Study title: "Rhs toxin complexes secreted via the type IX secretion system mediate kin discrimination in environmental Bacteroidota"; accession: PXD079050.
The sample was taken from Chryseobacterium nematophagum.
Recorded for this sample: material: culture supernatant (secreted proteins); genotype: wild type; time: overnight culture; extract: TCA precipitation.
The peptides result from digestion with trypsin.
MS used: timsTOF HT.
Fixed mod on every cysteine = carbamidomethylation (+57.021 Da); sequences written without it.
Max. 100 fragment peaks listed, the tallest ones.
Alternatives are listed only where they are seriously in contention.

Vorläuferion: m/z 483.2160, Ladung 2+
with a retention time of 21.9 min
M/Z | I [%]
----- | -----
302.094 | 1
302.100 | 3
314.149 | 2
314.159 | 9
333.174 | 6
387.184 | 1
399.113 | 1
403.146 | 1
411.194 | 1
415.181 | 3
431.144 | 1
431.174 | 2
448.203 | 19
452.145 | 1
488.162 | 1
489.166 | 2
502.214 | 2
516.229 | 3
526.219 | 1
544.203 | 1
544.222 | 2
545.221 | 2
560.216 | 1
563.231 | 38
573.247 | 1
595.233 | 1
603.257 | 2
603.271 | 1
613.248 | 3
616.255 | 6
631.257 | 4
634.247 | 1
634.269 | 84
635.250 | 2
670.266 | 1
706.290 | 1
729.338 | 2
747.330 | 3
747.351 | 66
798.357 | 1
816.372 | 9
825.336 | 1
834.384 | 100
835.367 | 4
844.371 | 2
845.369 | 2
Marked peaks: y3 +EGK (333.174), y4 +D (448.203), y5 +D (563.231), y6 +A (634.269), y7 +L (747.351), y8 +S (834.384), y4-17 (431.174), y5-18 (545.221), y6-18 (616.255), y7-18 (729.338), y8-18 (816.372), int. ADD (302.100), int. LADD (415.181), int. ADDE (431.144)
Rank 1: MSLADDEGK
Probability: 99%
Could also be: none
Elemental formula: C38H64N10O17S; Monoisotopic mass: 964.4172 Da; Mass error: +0.3 ppm; Share of listed intensity explained: 84%; Cleavages seen: 6 of 8; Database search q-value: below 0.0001; Taxon: Chryseobacterium nematophagum; Observed mass: 964.417 Da